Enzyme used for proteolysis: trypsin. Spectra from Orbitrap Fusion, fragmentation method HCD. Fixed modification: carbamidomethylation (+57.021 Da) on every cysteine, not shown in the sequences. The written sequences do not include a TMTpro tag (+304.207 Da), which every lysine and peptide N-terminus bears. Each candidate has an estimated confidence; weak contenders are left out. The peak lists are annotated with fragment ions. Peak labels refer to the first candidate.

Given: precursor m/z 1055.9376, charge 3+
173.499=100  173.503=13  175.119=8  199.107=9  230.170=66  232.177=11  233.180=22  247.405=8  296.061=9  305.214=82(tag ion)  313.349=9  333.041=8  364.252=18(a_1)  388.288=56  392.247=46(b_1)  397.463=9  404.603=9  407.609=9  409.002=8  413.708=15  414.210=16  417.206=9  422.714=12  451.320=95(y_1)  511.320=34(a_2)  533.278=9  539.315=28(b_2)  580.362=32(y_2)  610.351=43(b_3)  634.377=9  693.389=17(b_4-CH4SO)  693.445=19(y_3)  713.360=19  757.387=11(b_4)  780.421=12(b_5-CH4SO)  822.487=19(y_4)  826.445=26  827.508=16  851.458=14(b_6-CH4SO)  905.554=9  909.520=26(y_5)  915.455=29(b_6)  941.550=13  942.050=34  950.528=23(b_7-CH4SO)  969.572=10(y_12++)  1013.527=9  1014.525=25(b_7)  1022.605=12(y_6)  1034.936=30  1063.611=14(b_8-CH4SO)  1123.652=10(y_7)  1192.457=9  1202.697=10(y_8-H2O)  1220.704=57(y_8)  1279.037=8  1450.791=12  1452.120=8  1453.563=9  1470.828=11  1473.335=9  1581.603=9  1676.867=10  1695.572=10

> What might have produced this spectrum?
SFAM(+15.99)SAVITEGVKPTLSELEK
Chance of being right: 99%

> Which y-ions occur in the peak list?
y1, y2, y3, y4, y5, y6, y7, y8 and y12.